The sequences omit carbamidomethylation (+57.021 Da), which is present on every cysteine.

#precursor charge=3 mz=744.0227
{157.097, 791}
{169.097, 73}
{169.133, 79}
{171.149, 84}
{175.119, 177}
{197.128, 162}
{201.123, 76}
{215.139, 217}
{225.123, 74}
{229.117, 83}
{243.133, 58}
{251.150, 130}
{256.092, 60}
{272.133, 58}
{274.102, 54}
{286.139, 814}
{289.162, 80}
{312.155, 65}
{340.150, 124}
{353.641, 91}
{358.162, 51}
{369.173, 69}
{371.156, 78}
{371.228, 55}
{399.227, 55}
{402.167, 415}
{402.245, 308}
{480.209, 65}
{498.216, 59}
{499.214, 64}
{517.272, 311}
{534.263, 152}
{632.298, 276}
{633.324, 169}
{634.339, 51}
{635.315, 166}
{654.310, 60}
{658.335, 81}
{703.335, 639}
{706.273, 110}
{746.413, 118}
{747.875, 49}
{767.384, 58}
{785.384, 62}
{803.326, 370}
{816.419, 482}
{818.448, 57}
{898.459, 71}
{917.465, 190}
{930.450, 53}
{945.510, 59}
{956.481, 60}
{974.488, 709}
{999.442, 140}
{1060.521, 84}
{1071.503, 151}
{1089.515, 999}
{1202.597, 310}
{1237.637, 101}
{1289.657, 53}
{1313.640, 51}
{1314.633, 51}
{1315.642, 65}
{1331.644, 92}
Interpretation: LSEVYVVADSPAPVPPCGGCR
Confidence in the match: probable, 90%
PTMs: only the fixed ones
Chemical formula: C96H152N26O31S2
Calculated mass: 2229.0558 Da
Precursor mass error: -4.3 ppm
Explained intensity: 13%
Bonds covered: 5 of 20
From protein: Cytidine deaminase (cdd, Q5LPB8)
Position in protein: 67-87
Neutral mass: 2229.046 Da
Order not shown by the fragments: L1-S2, E3-A12, P13-V14, P16-C20
Annotated peaks: 175.12 is y1; 201.12 is b2; 312.16 is b3-H2O; 353.64 is y6 2+; 402.17 is y7 2+; 706.27 is y6; 803.33 is y7; 999.44 is y9
Probable second peptide in the scan: GVEIDGTLADDINR, 2+, precursor 744.37. Ions: 157.10 is b2; 286.14 is b3; 289.16 is y2; 402.25 is y3; 517.27 is y4; 632.30 is y5; 703.34 is y6; 816.42 is y7; 917.47 is y8; 974.49 is y9; 1089.52 is y10; 1202.60 is y11; 1331.64 is y12

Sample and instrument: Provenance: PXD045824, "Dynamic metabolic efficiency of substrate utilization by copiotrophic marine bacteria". Species in the dataset: Alteromonas macleodii and Ruegeria pomeroyi DSS-3. The sample: strain: DSS-3; material: cells; medium: acetate. Digestion was done with trypsin. Tandem mass spectra were obtained on Orbitrap Fusion.